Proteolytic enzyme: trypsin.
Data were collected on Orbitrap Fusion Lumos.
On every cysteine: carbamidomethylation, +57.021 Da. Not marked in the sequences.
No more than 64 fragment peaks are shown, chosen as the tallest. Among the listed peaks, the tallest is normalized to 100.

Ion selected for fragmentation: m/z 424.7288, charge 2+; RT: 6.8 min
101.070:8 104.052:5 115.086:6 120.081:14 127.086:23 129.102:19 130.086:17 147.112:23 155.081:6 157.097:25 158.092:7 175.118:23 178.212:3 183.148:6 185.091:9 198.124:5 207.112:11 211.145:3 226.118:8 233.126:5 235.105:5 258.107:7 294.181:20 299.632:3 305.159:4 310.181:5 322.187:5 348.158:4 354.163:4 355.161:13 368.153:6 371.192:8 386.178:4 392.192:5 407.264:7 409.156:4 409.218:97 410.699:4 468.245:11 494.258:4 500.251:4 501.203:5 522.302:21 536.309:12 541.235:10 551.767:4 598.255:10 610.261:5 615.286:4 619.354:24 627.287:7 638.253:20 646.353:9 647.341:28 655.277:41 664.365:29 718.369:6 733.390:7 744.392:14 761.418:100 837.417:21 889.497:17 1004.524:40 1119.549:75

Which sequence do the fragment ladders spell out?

The 2+ precursor at m/z 424.7288 corresponds to a neutral mass of 847.443 Da.

Starting from water plus a proton (19.018), the y series reads from the C-terminus:
y1 147.112: +128.094 = K
y2 294.181: +147.069 = F
y3 407.264: +113.083 = L/I
y4 536.309: +129.045 = E
y5 664.365: +128.056 = Q
y6 761.418: +97.053 = P
Remainder from the last y ion to MH+: 87.03 = S

SPQELFK matches; calculated mass 847.444 Da. The masses do not tell L from I, so that choice is not read from the ladders.

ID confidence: 0.99
Marked peaks:
y1 147.112
y2 294.181
y3 407.264
y4 536.309
y5 664.365
y6 761.418
b2 185.091
y1-H2O 129.102
y1-NH3 130.086
y5-H2O 646.353
y5-NH3 647.341
y6-NH3 744.392
a2 157.097
internal PQE 355.161
internal QEL 371.192
internal PQEL 468.245
Imm-Q 101.070
Imm-F 120.081